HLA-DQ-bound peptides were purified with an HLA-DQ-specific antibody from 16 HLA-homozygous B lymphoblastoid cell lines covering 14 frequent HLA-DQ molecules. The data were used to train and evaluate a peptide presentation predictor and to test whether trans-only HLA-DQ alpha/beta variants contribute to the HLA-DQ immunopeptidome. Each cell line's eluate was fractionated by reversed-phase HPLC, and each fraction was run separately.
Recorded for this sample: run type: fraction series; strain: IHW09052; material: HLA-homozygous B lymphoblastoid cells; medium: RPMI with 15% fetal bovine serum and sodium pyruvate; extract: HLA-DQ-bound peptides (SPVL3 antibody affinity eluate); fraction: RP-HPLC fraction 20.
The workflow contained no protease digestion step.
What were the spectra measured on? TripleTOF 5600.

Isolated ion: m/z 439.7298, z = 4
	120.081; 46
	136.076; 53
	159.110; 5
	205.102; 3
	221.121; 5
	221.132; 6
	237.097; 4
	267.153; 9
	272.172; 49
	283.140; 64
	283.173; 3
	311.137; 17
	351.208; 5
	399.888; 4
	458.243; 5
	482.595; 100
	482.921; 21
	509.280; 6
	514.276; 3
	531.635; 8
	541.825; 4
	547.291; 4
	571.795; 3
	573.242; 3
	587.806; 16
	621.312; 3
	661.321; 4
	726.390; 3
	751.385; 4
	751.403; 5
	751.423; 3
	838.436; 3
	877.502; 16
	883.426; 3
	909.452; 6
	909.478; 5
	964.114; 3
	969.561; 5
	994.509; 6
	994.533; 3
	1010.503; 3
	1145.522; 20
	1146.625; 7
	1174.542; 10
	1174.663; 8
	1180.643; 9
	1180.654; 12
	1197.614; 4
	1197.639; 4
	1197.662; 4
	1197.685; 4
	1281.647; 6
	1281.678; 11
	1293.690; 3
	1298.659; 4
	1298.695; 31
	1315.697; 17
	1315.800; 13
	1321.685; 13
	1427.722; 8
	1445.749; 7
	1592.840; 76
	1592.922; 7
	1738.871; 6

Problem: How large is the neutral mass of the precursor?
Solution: The m/z less the proton mass (1.00728), all multiplied by 4, is 1754.890 Da.

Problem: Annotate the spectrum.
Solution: {"120.081": "immonium F", "136.076": "immonium Y", "272.172": "y2", "283.140": "a2", "311.137": "b2", "399.888": "y11 3+", "458.243": "y4", "482.595": "y13 3+", "547.291": "y10-NH3 2+", "571.795": "b10 2+", "751.385": "y7-NH3", "994.509": "y9-NH3", "1197.639": "y11", "1281.647": "b11-NH3", "1281.678": "y12-NH3", "1298.659": "b11", "1298.695": "y12", "1427.722": "y13-H2O", "1445.749": "y13", "1592.840": "y14"}

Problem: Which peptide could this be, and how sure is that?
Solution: YFFTSVSRPGRGEPR
Conf.: 99%

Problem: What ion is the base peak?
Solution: m/z 482.595 is labelled y13 3+, which refers to the last 13 residues (FTSVSRPGRGEPR), charge 3+.

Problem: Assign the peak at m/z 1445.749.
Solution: The signal at m/z 1445.749 is annotated y13: the last 13 residues (FTSVSRPGRGEPR), charge 1+.

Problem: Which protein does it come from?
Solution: HLA class I histocompatibility antigen, A alpha chain (HLA-A, P04439), residues 31 to 45.